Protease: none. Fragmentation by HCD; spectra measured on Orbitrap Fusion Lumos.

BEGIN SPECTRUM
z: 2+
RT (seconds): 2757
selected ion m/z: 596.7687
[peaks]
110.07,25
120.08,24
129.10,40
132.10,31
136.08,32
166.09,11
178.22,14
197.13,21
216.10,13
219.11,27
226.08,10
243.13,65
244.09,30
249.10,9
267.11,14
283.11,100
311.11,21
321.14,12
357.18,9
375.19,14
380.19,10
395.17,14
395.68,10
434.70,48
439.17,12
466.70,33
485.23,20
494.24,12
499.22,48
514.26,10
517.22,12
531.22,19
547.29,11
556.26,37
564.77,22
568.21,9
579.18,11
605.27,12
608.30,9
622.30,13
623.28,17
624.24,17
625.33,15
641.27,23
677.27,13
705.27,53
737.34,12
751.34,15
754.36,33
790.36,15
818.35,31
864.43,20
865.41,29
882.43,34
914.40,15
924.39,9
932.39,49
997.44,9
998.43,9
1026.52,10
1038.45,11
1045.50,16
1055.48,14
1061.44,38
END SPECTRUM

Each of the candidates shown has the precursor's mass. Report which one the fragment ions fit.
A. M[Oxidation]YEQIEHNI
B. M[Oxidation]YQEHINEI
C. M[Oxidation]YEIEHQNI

Candidate B, M[Oxidation]YQEHINEI. Matched b and y fragment ions: 8 for A, 14 for B and 6 for C.

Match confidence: 99%
Peak identities: {"Imm-H": 110.07, "y1": 132.10, "Imm-Y": 136.08, "int(NE-CO)": 216.10, "int(NE-H2O)": 226.08, "y2-H2O": 243.13, "int(NE)": 244.09, "int(EH-H2O)": 249.10, "int(EH)": 267.11, "a2": 283.11, "b2": 311.11, "y3-H2O": 357.18, "y3": 375.19, "int(EHI)": 380.19, "int(QEH)": 395.17, "b3": 439.17, "b7++": 466.70, "int(EHIN)": 494.24, "b8++": 531.22, "prec-CH4SO++": 564.77, "b4": 568.21, "y5-NH3": 608.30, "y5": 625.33, "b5-CH4SO": 641.27, "a5": 677.27, "b5": 705.27, "y6-NH3": 737.34, "a6": 790.36, "b6": 818.35, "y7-H2O": 864.43, "y7-NH3": 865.41, "y7": 882.43, "b7": 932.39, "b8-CH4SO": 997.44, "b8-CH4SO isotope": 998.43, "y8": 1045.50, "b8": 1061.44}